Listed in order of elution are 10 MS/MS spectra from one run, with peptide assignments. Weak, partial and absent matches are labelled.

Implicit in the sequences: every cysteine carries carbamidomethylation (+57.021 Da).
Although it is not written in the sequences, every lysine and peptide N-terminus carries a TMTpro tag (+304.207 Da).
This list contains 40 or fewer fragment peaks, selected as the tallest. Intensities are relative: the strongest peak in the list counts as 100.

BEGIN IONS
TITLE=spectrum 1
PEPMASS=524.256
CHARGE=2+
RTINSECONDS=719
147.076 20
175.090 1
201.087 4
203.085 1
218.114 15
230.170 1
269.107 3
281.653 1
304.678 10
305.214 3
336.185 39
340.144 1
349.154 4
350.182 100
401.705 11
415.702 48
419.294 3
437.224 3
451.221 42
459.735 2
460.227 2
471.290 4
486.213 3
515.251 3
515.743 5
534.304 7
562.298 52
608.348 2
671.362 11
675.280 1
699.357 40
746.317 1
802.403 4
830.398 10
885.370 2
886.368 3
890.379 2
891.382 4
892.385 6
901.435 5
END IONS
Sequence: no confident match

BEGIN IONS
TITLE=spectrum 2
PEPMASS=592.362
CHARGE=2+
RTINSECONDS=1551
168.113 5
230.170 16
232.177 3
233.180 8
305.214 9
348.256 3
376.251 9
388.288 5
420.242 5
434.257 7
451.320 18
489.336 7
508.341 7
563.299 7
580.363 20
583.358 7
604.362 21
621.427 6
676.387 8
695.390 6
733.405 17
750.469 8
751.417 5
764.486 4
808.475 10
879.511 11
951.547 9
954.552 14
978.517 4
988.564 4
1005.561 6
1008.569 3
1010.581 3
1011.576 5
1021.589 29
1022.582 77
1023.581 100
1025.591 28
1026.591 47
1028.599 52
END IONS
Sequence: no confident match

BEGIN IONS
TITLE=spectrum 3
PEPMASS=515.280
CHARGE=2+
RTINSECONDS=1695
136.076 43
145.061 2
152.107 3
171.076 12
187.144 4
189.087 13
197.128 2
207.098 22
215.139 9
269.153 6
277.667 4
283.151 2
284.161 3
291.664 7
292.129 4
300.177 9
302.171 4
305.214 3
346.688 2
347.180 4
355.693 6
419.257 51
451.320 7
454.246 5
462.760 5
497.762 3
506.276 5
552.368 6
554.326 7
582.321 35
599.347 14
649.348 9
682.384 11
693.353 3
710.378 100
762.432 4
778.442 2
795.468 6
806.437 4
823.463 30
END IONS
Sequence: no confident match

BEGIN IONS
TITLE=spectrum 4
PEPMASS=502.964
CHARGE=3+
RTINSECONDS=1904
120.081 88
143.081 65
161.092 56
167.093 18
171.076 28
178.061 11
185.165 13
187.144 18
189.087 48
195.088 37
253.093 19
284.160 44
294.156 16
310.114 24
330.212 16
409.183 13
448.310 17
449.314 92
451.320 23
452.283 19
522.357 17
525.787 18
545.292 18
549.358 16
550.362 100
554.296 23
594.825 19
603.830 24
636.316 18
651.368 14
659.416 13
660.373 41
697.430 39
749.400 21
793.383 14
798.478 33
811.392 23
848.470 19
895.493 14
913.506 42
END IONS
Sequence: TDDLVHAK
Estimated probability: 75%
Marked peaks:
330.212 → y3^2+
451.320 → y1
522.357 → y2
636.316 → b3
659.416 → y3
749.400 → b4
848.470 → b5

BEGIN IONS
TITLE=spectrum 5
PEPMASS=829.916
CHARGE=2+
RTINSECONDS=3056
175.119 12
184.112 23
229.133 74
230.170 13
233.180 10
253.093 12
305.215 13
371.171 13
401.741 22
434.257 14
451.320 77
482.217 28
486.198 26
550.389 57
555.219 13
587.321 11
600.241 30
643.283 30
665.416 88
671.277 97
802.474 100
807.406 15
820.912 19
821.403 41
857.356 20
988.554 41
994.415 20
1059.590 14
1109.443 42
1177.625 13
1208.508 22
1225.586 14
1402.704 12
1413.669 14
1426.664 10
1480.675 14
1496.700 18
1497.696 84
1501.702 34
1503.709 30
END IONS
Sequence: unidentified

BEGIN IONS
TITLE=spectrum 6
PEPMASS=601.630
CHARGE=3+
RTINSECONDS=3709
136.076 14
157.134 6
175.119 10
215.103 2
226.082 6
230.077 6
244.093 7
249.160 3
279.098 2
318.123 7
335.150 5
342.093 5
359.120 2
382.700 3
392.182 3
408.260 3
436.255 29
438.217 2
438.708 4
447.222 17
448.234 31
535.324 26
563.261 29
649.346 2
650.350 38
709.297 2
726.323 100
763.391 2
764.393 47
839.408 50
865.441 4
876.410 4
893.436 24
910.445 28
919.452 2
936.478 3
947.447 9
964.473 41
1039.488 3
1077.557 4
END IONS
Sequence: GM(ox)PTGEAMVAFESR
Estimated probability: 70%
Marked peaks:
175.119 → y1
447.222 → int(VAFE)
764.393 → b5
839.408 → y7
865.441 → a6
893.436 → b6
910.445 → y8
936.478 → a7
964.473 → b7
1039.488 → y9

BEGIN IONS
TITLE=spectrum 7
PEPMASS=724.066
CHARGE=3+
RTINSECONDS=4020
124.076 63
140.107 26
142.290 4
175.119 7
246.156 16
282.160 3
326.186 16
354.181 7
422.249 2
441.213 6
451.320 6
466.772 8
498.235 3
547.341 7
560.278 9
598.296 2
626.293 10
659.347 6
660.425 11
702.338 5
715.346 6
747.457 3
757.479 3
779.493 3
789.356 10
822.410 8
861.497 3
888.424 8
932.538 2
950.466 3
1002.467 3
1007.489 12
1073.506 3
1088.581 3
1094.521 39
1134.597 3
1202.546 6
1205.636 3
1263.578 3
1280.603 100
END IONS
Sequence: SAETNIDQDITNLK
Estimated probability: 50%
Next best: GRERPGAGVGGGRDAGIQR (5%)
Different peptides fit this precursor.
Marked peaks under the best match:
451.320 → y1
779.493 → y4

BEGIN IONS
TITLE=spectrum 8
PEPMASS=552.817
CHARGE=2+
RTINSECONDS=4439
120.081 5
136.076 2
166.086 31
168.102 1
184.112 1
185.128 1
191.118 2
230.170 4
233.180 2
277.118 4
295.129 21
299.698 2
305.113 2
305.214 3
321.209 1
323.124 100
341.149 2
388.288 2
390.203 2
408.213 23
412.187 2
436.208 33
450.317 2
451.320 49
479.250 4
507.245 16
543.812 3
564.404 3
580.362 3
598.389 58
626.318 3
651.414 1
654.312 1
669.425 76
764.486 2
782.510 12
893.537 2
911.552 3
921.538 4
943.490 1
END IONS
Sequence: no confident match

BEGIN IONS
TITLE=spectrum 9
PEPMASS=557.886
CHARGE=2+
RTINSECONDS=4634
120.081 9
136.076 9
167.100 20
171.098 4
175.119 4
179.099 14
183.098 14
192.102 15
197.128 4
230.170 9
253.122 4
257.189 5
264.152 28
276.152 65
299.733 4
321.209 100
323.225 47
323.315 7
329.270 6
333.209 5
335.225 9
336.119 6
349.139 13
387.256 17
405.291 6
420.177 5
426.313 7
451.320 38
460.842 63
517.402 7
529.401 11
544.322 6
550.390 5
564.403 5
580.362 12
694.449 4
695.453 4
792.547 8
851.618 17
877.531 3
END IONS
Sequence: no confident match

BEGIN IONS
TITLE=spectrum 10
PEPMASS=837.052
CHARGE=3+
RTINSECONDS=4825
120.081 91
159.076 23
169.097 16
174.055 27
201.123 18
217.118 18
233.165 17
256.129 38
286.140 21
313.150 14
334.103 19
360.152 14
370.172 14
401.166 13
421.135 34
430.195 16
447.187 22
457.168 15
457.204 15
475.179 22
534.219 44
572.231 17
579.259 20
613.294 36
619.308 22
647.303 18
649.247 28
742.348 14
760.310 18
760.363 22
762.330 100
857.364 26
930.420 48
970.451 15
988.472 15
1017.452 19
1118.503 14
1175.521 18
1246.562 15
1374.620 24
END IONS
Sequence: no reliable match

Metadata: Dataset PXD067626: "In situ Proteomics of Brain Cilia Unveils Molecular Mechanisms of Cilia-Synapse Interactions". Material from Mus musculus was analysed. The sample: extract: streptavidin-enriched biotinylated proteins; fraction: fraction 4. Proteins were digested with trypsin. The fragments were produced by HCD.